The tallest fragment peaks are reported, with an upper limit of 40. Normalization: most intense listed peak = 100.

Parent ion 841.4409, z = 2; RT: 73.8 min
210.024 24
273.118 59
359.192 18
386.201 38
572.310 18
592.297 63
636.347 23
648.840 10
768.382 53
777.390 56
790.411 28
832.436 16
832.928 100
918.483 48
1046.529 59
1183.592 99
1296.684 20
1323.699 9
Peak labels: 359.19 (y3 +PDK) | 572.31 (y5 +GR) | 790.41 (y7 +FA) | 918.48 (y8 +Q) | 1046.53 (y9 +Q) | 1183.59 (y10 +H) | 592.30 (y10^2) | 1296.68 (y11 +L) | 648.84 (y11^2) | 273.12 (b3 +TGN) | 386.20 (b4 +L) | 636.35 (b6 +LH) | 1323.70 (b12) | 768.38 (b14^2 +PD) | 832.44 (p-18^2) | 832.93 (p-17^2)
Best hit: TGNLLHQQFAGRPDK
Estimated probability: 99%
Formula: C73H116N24O22
Explained intensity: 89%
Protein's organism: Pseudomonas putida

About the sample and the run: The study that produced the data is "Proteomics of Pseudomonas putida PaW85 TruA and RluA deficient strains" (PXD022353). Source organism: Pseudomonas putida KT2440. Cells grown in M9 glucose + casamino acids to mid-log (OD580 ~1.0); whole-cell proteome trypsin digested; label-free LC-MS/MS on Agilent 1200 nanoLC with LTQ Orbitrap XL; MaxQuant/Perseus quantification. Sample conditions: strain: PaW85 (KT2440 isogenic); material: whole cells; genotype: rluA deletion; medium: M9 glucose + casamino acids; time: mid-log phase. Protease for the digest: trypsin. The mass spectrometer was LTQ Orbitrap XL.